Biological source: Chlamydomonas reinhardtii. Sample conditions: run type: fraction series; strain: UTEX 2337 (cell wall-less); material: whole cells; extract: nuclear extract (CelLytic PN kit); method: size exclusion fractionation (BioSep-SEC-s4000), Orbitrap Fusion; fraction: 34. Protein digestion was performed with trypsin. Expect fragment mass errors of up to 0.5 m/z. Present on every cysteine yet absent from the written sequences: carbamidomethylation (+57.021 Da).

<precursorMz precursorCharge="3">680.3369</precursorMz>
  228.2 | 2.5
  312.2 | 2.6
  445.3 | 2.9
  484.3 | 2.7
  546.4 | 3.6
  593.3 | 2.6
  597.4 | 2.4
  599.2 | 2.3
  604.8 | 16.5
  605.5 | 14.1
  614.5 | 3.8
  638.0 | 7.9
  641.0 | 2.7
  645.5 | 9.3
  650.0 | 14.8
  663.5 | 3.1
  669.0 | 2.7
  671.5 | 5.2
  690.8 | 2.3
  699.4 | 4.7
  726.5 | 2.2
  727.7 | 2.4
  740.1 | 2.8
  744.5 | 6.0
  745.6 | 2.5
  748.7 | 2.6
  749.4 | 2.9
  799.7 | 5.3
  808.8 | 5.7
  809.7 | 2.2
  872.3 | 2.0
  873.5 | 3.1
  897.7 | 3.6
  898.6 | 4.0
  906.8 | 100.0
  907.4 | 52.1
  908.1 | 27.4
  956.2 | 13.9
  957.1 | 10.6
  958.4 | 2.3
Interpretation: KVPVYFEFATMELGDHR
Confidence in the match: high, 99%
Next best: none found
Mods: none; Elemental formula: C94H139N23O26S; Theoretical neutral mass: 2037.9982 Da; Share of listed intensity explained: 39%; Species: Chlamydomonas reinhardtii; Neutral mass: 2037.989 Da
Matched peaks: 228.2 = b2; 312.2 = y2; 484.3 = y4; 597.4 = y5; 604.8 = y15 3+; 906.8 = y15 2+; 956.2 = y16 2+